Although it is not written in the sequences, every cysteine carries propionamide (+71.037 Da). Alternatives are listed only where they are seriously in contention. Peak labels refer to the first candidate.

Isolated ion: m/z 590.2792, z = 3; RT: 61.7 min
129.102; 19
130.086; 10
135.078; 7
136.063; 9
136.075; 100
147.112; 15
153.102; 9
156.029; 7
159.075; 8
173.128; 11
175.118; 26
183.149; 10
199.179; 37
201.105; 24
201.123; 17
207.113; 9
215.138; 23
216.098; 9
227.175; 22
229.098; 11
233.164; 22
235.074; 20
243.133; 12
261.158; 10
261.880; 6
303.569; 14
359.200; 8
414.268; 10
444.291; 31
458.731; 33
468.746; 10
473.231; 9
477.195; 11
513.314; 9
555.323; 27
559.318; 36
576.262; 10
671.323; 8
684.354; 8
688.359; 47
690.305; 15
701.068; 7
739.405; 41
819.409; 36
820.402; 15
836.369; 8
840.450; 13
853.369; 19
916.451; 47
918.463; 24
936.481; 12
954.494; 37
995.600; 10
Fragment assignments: 136.075 imm Y, 175.118 y1+, 201.105 internal PM-CO, 215.138 internal LE-CO, 229.098 internal PM, 235.074 b2+, 243.133 internal LE, 444.291 y4+, 458.731 y8++, 477.195 b4+, 559.318 y5+, 576.262 b5+, 671.323 y6-NH3+, 688.359 y6+, 690.305 b6+, 819.409 y7+, 853.369 b7+, 916.451 y8+
ID: SM[Oxidation]LEVNYPMEN[Deamidated]GIVR
ID confidence: 99%
Other possibilities: -
Mods: oxidation on M2 and deamidation on N11
Chemical formula: C75H121N19O26S2
Theoretical neutral mass: 1767.8172 Da
Bond coverage: 10 of 14
Protein: Actin-related protein 2 (ACTR2, A7MB62)
Organism: Bos taurus
Precursor neutral mass: 1767.816 Da
Stretches of unproven order: S1-M2, L3-E4, G12-V14

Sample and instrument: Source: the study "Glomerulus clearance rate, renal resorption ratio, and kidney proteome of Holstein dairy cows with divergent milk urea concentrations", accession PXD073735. The sample was sourced from Bos taurus. The sample: strain: German Holstein; material: kidney cortex and medulla; medium: total mixed ration, 15% crude protein. For digestion, trypsin was used. The instrument used was Q Exactive HF.